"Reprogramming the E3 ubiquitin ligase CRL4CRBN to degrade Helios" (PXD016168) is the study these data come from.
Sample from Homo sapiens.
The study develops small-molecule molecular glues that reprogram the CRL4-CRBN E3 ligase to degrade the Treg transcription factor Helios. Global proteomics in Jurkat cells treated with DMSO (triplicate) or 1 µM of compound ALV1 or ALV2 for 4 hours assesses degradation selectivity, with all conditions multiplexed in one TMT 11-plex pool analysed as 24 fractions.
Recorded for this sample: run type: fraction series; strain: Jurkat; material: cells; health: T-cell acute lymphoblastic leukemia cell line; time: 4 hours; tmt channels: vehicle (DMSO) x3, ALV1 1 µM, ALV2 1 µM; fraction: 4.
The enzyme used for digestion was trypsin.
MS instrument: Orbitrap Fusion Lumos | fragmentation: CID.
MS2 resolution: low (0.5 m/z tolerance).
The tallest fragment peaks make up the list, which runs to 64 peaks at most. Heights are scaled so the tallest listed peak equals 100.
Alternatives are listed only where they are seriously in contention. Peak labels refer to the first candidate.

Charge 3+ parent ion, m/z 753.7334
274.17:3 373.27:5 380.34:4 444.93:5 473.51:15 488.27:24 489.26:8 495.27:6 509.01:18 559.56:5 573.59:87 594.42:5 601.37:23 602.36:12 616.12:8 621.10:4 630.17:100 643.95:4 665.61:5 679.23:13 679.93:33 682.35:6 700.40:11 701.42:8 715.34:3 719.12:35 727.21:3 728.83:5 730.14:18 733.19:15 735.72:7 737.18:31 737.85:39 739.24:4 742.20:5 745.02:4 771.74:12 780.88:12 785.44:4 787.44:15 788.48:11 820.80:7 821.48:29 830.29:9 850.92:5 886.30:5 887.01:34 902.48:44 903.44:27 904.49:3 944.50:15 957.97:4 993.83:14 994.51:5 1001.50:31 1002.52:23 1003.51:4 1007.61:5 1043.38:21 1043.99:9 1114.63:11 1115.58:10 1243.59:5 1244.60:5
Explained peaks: none
Sequences that fit: none found
Observed mass: 2258.178 Da